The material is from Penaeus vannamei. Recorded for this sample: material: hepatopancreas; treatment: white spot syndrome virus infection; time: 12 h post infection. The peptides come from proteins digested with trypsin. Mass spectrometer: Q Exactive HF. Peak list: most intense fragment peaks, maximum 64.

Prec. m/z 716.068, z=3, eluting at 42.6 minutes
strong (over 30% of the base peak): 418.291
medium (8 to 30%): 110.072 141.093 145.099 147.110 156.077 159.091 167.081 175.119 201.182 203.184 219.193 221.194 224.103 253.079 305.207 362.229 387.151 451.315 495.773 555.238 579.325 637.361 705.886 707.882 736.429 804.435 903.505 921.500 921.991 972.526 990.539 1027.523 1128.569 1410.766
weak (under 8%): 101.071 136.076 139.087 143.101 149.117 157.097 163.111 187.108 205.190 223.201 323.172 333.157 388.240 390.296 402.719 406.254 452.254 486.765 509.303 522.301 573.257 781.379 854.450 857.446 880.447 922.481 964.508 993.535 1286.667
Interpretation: (+304.21)-GFQVPVWEEYRK(+304.21) (confidence 0.90)
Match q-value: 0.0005
Species: Penaeus vannamei
Precursor neutral mass: 2145.182 Da
Stretches of unproven order: G1-F2, P5-R11
Fragment annotation: 101.071 immonium Q, 136.076 immonium Y, 159.091 immonium W, 451.315 y1, 509.303 b2, 637.361 b3, 705.886 y8 2+, 736.429 b4, 1410.766 y8